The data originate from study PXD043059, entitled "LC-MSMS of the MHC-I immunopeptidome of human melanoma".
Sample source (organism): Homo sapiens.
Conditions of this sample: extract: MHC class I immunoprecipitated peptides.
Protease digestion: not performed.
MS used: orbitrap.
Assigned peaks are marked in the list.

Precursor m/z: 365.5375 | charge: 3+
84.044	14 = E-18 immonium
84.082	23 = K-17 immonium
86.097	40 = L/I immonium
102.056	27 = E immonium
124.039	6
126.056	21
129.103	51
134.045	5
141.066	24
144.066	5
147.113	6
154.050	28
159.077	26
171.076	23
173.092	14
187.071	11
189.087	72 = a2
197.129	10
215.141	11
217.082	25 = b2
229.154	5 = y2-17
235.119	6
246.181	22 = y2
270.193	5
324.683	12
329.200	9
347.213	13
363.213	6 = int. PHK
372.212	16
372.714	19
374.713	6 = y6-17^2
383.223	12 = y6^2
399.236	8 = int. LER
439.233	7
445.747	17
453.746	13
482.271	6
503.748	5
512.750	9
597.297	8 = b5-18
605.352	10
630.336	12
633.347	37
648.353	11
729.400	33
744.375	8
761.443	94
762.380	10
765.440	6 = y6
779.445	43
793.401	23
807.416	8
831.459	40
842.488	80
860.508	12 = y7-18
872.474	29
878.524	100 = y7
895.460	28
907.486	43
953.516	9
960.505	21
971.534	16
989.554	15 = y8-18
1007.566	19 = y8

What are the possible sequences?
- SELERPHKV (very high, 99%)

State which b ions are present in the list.
b2.

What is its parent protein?
Elongin-A (ELOA, Q14241), residues 137 to 145.

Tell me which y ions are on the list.
y2, y6, y7 and y8.

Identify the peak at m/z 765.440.
m/z 765.440: y6, the last 6 residues (ERPHKV), charge 1+.